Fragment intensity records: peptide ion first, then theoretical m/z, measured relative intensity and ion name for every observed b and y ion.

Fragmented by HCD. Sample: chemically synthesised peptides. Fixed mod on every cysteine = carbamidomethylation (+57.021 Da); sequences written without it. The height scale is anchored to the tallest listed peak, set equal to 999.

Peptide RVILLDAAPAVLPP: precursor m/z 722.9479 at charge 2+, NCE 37
116.071 232 y1
213.123 999 y2
326.207 28 y3
391.250 40 b7^2
426.769 27 b8^2
710.456 195 b6
781.493 37 b7
852.530 170 b8
1020.620 116 b10
1119.688 155 b11
1232.772 152 b12

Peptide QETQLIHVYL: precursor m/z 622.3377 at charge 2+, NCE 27
132.102 330 y1
258.108 512 b2
295.165 892 y2
359.156 198 b3
394.234 79 y3
425.725 268 b7^2
443.263 46 y7^2
475.259 295 b8^2
487.215 40 b4
493.787 53 y8^2
531.293 999 y4
556.790 226 b9^2
600.299 131 b5
644.377 572 y5
713.383 106 b6
757.461 485 y6
850.442 175 b7
885.519 215 y7
949.510 275 b8
986.567 780 y8
1112.573 46 b9
1115.609 160 y9

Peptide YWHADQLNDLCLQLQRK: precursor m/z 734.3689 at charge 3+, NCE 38
147.113 605 y1
303.214 121 y2
431.272 285 y3
473.269 89 y7^2
487.209 589 b3
544.357 538 y4
558.246 93 b4
672.415 924 y5
673.273 292 b5
785.499 572 y6
801.331 172 b6
926.478 110 y15^2
945.530 999 y7
1058.614 340 y8
1143.485 295 b9
1173.641 123 y9
1287.684 246 y10

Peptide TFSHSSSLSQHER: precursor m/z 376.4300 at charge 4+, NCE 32
175.119 535 y1
249.123 35 b2
304.162 367 y2
328.659 248 y5^2
344.169 128 y9^3
385.201 56 y6^2
389.855 365 y10^3
418.866 163 y11^3
428.717 119 y7^2
441.220 842 y3
472.233 134 y8^2
515.749 232 y9^2
569.279 475 y4
656.311 999 y5
769.395 122 y6
856.427 230 y7
943.459 138 y8
1030.491 131 y9

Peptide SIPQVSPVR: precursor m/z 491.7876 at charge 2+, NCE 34
175.119 245 y1
201.123 254 b2
371.240 130 y3
391.730 999 y7^2
458.272 435 y4
557.341 993 y5
685.399 524 y6
782.452 681 y7

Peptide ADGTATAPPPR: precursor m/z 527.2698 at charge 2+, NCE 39
175.119 69 y1
187.071 111 b2
244.093 59 b3
269.161 5 y5^2
272.172 82 y2
345.140 37 b4
369.224 160 y3
416.178 13 b5
466.277 999 y4
517.225 10 b6
537.314 319 y5
638.362 484 y6
709.399 278 y7
810.447 36 y8
867.468 69 y9
982.495 9 y10

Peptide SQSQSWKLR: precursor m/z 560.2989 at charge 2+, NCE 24
175.119 157 y1
216.098 598 b2
288.203 143 y2
303.130 115 b3
416.298 95 y3
431.188 21 b4
452.754 431 y7^2
516.783 110 y8^2
518.221 43 b5
602.377 103 y4
689.409 275 y5
704.300 24 b6
817.468 167 y6
832.395 15 b7
904.500 999 y7
945.479 109 b8

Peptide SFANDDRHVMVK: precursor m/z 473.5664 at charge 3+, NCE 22
147.113 23 y1
235.108 114 b2
246.181 8 y2
306.145 18 b3
377.222 7 y3
385.229 6 y6^2
442.742 58 y7^2
500.256 8 y8^2
521.739 5 b9^2
557.277 110 y9^2
587.259 18 b10^2
592.796 999 y10^2
636.793 21 b11^2
666.330 92 y11^2

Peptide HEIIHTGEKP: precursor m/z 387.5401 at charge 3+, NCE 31
116.071 999 y1
244.166 78 y2
267.109 522 b2
315.672 136 b5^2
366.195 83 b6^2
380.193 447 b3
394.706 55 b7^2
430.230 44 y4
459.227 60 b8^2
493.277 353 b4
523.275 66 b9^2
531.277 80 y5
630.336 45 b5
668.336 25 y6
917.448 19 b8

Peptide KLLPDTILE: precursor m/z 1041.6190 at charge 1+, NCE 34
148.060 17 y1
242.186 79 b2
261.145 169 y2
355.270 606 b3
374.229 35 y3
452.323 39 b4
475.276 36 y4
567.350 327 b5
668.398 389 b6
687.356 999 y6
781.482 782 b7
800.440 258 y7
894.566 345 b8